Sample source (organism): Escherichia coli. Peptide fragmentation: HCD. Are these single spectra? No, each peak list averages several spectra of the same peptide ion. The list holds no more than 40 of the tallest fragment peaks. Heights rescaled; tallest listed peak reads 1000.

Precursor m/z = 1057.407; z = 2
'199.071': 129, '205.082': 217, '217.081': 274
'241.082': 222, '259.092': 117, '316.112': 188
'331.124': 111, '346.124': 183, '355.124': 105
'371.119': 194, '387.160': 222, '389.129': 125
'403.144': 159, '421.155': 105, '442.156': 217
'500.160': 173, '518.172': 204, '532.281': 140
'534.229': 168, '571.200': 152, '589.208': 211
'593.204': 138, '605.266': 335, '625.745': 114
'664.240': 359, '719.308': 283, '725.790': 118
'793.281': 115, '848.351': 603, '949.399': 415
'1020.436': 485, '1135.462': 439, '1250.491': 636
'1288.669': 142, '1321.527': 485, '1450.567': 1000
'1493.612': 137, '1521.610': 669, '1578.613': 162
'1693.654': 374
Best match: RDDFANETADDAEAGDSEE(+57.02) [medium]; RDDFANETADDAEAGDSE(+57.02)E [very low]
Same sequence; the site is what is uncertain.
Source protein: Small ribosomal subunit protein bS6 (rpsF, P02358)
Position in protein: 113-131
Species: Escherichia coli
Assignments, taking the likeliest candidate: y1 +E(+57.02) = 205.082, y3 +SE = 421.155, y5 +GD = 593.204, y6 +A = 664.240, y7 +E = 793.281, b3 +RDD = 387.160, b4 +F = 534.229, b5 +A = 605.266, b6 +N = 719.308, b7 +E = 848.351, b8 +T = 949.399, b9 +A = 1020.436, b10 +D = 1135.462, b11 +D = 1250.491, b11^2 = 625.745, b12 +A = 1321.527, b13 +E = 1450.567, b13^2 = 725.790, b14 +A = 1521.610, b15 +G = 1578.613, b16 +D = 1693.654, y2-18 = 316.112, y3-18 = 403.144, y4-18 = 518.172, a14 = 1493.612, int. SE-18 = 199.071, int. SE = 217.081, int. AGDS = 331.124, int. GDSE = 389.129